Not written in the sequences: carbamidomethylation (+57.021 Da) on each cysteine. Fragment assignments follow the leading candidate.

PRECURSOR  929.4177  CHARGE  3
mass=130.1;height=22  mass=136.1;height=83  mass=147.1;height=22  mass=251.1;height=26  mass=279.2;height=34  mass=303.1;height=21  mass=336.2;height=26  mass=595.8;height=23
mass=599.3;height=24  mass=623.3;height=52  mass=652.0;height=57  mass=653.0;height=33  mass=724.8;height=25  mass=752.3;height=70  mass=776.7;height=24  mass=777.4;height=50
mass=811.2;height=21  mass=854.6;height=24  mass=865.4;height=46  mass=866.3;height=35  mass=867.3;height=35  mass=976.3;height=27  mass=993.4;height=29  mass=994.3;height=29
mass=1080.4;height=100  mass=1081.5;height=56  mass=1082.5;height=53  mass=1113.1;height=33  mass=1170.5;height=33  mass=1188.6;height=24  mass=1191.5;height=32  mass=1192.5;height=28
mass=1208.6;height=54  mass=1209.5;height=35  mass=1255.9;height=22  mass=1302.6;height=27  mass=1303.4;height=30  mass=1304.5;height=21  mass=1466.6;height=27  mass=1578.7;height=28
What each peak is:
1080.4  y9
136.1  imm. Y
752.3  y6
652.0  b12²⁺
1081.5  y9 isotope
1208.6  y10
623.3  y5
865.4  y7
1209.5  y10 isotope
279.2  b2
1191.5  y10-NH3
993.4  y8
1192.5  y10-NH3 isotope
1578.7  b14
1466.6  y12-H2O
1302.6  b12
336.2  b3
251.1  a2
724.8  b13-NH3²⁺ or b13-H2O²⁺
130.1  y1-NH3
147.1  y1
303.1  y3
Candidate peptides:
  YDGLNSETHAVDYLQSQLECCGVK - 0.90
Formula: C117H180N32O43S2; Calculated mass: 2785.2323 Da; Precursor mass error: -0.4 ppm; Matched intensity: 62%; Bonds covered: 11 of 23; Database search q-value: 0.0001; Protein: Tetraspanin-36 (tspan36, Q6NWG0); Precursor neutral mass: 2785.231 Da

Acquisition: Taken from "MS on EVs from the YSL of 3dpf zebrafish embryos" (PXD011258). Taxonomy: Danio rerio. Experimental condition: material: extracellular vesicles. Digestion: trypsin. Acquisition details: instrument LTQ Orbitrap, fragmentation HCD. Fragment m/z values are accurate only to about 0.5.